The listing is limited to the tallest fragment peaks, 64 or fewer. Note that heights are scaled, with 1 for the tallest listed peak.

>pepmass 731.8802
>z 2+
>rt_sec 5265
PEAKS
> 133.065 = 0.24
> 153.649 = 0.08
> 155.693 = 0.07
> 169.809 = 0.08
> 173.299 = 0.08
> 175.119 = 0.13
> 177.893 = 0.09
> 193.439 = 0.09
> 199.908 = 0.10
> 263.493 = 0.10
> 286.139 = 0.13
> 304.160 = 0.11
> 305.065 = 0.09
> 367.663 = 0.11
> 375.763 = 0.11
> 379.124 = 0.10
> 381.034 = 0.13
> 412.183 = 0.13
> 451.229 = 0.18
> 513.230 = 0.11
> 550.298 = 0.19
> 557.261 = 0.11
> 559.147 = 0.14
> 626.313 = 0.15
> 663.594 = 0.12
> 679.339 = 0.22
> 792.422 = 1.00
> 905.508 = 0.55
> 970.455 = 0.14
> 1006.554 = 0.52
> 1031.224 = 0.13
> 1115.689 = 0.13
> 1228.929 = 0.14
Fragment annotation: y1 +R at 175.119; y2 +E at 304.160; y3 +F at 451.229; y4 +V at 550.298; y5 +E at 679.339; y6 +L at 792.422; y7 +L at 905.508; y8 +T at 1006.554; b3 +LGD at 286.139
Peptide: LGDGNTLLEVFER
Chance of being right: 0.99
Runners-up: n/a
Theoretical neutral mass: 1461.7464 Da | Share of listed intensity explained: 52% | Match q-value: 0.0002 | Source protein: prephenate dehydrogenase (THSYN_20665, A0A2K8UC00) | Species: Candidatus Thiodictyon | Neutral mass: 1461.746 Da | Order not fixed by the main ion series: L1-D3, G4-N5

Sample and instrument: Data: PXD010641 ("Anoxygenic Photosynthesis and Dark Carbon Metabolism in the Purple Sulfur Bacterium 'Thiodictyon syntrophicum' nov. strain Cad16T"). The sample was taken from Candidatus Thiodictyon syntrophicum str. Cad16. Experimental condition: strain: Cad16T; genome: GCA_002813775.1; material: cells from in situ dialysis bag culture; medium: autotrophic Pfennig's medium II; setting: Lake Cadagno chemocline, in situ. The peptides come from proteins digested with trypsin. MS instrument: Q Exactive | fragmentation: HCD.